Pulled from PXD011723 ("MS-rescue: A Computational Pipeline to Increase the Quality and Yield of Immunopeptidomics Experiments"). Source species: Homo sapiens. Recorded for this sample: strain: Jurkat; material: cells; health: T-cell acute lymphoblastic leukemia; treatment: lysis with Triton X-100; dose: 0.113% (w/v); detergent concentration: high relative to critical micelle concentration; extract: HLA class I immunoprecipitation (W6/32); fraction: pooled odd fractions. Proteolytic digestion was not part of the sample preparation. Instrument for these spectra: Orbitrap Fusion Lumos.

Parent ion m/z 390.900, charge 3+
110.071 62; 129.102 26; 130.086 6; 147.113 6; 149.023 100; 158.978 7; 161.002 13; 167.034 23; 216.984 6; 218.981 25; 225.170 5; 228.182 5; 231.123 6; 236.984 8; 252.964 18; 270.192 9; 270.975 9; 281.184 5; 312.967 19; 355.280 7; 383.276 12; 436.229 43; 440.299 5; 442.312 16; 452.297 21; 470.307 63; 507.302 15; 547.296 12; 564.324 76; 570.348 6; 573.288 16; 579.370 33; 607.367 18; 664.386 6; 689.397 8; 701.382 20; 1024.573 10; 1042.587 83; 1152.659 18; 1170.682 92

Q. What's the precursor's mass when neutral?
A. 1169.678 Da, which is the difference m/z − 1.00728 multiplied by 3.

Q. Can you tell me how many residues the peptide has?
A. 10 amino acid residues.

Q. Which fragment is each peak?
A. 1170.682 is precursor+ | 564.324 is y5+ | 470.307 is b4+ | 110.071 is immonium H | 579.370 is a5+ | 129.102 is y1-H2O+ | 452.297 is b4-H2O+ | 701.382 is y6+ | 607.367 is b5+ | 442.312 is a4+ | 507.302 is y4+ | 547.296 is y5-NH3+ | 383.276 is b3+ | 1024.573 is b9+ | 270.192 is b2+ | 355.280 is a3+ | 147.113 is y1+ | 130.086 is y1-NH3+ | 664.386 is b6+

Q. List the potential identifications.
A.
1. RILSHGGFRK [very high]

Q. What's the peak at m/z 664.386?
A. The identity of the m/z 664.386 peak is b6+: the first 6 residues (RILSHG), charge 1+.

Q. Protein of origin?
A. Interleukin enhancer-binding factor 2 (ILF2, Q12905), residues 319 to 328.

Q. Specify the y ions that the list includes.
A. y1, y4, y5 and y6.